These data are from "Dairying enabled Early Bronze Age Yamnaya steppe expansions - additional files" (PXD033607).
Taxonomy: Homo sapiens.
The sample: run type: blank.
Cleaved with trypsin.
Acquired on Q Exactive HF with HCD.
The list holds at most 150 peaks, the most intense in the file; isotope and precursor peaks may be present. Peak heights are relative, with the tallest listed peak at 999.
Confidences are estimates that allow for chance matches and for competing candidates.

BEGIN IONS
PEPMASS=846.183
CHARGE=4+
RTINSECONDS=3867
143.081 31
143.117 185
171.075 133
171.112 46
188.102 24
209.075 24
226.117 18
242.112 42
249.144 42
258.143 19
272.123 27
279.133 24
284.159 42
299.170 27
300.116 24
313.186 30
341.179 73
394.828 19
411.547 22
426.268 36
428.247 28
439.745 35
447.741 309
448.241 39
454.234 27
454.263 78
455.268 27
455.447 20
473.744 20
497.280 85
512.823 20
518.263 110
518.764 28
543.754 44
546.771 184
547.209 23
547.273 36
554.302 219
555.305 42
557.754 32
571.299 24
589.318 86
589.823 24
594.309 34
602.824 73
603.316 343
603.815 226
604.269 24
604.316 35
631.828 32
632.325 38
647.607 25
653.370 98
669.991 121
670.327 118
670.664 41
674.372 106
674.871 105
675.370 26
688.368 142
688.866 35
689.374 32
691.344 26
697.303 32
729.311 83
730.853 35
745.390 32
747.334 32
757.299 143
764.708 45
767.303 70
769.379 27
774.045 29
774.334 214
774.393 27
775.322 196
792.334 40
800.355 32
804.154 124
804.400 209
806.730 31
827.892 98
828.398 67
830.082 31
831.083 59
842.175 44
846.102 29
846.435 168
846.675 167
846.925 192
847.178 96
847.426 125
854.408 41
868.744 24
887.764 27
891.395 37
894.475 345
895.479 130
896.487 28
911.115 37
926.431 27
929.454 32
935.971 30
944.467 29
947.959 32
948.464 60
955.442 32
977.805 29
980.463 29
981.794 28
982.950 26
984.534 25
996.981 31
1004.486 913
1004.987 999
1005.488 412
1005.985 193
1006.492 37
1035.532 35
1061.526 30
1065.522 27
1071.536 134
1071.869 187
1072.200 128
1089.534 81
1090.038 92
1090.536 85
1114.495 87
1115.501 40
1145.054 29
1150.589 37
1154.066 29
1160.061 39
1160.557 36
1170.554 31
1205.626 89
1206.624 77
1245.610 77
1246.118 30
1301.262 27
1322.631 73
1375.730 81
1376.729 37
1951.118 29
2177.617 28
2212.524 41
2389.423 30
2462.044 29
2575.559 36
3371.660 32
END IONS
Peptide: none found
Measured neutral mass: 3380.703 Da